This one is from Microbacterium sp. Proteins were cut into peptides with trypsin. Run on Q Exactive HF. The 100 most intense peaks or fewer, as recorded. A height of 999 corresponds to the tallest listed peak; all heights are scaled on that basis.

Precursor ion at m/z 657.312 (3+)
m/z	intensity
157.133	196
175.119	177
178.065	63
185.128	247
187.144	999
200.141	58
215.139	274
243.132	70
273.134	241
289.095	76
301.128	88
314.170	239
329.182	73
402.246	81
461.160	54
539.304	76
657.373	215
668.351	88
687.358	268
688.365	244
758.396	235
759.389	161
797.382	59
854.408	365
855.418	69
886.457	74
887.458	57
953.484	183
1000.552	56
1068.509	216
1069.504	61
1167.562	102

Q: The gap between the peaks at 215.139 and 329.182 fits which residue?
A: For a gap of 114.043, the match is asparagine (N), with residue mass 114.043.

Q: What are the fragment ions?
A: 175.119 is y(1) | 402.246 is y(4) | 539.304 is y(5) | 668.351 is y(6) | 797.382 is y(7) | 854.408 is y(8) | 953.484 is y(9) | 1068.509 is y(10) | 1167.562 is y(11) | 215.139 is b(2) | 329.182 is b(3) | 187.144 is a(2) | 273.134 is int. NW-CO | 289.095 is int. C[+57.0215]Q | 301.128 is int. NW | 461.160 is int. NWC[+57.0215] | 855.418 is y(8) iso1 | 1069.504 is y(10) iso1

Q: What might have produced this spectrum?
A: {"TINWC[+57.0215]QVDVGEEHGGIR": "99%"}
Further peaks fit a co-eluting peptide: ALELQAPGVMQR/2 at m/z 656.86, with 185.128 is b(2) | 314.170 is b(3) | 687.358 is y(6) | 758.396 is y(7) | 886.457 is y(8)